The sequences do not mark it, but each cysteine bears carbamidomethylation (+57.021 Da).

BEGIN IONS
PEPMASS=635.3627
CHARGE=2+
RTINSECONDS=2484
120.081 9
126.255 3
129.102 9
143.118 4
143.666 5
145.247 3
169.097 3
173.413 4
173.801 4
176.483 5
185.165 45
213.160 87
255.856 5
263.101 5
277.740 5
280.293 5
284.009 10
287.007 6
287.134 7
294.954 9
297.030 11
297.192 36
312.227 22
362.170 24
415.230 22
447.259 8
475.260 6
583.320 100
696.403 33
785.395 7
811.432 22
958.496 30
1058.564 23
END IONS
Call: VLVFDIPAKGPN
Confidence in the match: secure
Elemental formula: C60H96N14O16
Calculated monoisotopic mass: 1268.7129 Da
Precursor mass error: -1.6 ppm
Share of listed intensity explained: 77%
Taxon: Homo sapiens
Measured neutral mass: 1268.711 Da
Residues whose order the peaks leave open: V1-L2, P7-A8, G10-N12
Peaks accounted for: y3 (287.134), y4 (415.230), y6 (583.320), y7 (696.403), y8 (811.432), y9 (958.496), b2 (213.160), b3 (312.227), a2 (185.165), int. PA (169.097), int. FD (263.101), int. PAK (297.192), int. VFD (362.170), F immonium (120.081)

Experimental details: Organism(s): Homo sapiens. Frag. method: HCD.